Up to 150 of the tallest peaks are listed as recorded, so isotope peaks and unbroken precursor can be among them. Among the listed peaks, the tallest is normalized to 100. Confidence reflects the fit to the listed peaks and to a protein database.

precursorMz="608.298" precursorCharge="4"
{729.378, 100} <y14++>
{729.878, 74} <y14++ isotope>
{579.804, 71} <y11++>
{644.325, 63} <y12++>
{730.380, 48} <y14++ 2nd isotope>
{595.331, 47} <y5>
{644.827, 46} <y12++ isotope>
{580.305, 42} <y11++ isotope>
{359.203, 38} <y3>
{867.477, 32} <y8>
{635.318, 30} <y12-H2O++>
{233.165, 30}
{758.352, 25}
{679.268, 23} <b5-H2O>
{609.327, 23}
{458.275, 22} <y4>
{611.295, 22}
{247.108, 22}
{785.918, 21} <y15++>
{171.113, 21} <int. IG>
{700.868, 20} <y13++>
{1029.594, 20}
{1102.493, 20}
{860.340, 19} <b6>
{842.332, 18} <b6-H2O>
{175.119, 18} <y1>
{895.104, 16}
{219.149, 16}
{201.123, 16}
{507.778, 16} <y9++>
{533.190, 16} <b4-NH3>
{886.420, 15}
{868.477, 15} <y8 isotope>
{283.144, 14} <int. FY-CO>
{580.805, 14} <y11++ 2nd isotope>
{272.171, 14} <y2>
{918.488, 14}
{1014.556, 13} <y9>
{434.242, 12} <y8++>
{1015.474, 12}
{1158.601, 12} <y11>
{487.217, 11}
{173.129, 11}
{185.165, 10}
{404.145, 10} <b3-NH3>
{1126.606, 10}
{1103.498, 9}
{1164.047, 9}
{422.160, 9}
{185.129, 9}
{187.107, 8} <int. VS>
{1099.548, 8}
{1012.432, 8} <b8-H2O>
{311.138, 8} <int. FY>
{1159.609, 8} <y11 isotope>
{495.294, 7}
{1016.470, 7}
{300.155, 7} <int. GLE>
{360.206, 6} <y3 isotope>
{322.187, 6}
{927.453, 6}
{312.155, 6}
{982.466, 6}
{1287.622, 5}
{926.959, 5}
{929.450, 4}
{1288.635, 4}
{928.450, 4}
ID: QYEEFYIGLEGSFGSKHVSPR (near certain)
Theoretical neutral mass: 2429.1652 Da | Explained intensity: 70% | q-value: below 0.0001 | Taxon: Mus musculus | Measured neutral mass: 2429.163 Da

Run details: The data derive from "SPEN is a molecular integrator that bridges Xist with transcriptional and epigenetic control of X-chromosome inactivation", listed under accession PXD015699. Species sampled: Mus musculus. The sample: material: nuclear extract; extract: GFP-trap immunoprecipitate. Digestion was done with trypsin. Instrument used: Q Exactive HF-X. Fragmentation used: HCD.